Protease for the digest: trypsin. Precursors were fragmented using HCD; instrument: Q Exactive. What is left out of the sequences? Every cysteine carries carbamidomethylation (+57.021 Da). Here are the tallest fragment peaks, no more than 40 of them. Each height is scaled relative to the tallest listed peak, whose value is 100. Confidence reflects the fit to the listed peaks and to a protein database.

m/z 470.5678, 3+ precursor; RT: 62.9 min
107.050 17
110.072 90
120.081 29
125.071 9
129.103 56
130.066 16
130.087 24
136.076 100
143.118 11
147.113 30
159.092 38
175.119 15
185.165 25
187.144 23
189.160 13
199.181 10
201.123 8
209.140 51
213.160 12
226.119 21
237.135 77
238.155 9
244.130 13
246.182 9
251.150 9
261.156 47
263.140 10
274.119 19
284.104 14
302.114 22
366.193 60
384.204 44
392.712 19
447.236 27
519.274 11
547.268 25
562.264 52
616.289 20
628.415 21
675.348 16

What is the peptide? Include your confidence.
* HVFYSTIDWNK (secure, 99%)

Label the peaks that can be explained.
136.076 = Y immonium, 110.072 = H immonium, 237.135 = b2, 366.193 = b3-18, 129.103 = y1-18, 562.264 = y4, 209.140 = a2, 261.156 = y2, 384.204 = b3, 159.092 = W immonium, 147.113 = y1, 120.081 = F immonium, 447.236 = y3, 547.268 = b4, 130.087 = y1-17, 302.114 = internal DW, 616.289 = b5-18, 274.119 = internal DW-28, 675.348 = y5, 244.130 = y2-17, 519.274 = a4

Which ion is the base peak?
At m/z 136.076: Y immonium, corresponding to the immonium ion of tyrosine.

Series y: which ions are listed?
y1, y2, y3, y4 and y5.

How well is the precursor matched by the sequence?
We calculate m/z 470.5665, so the error is +2.8 ppm.

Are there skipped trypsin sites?
The peptide contains none.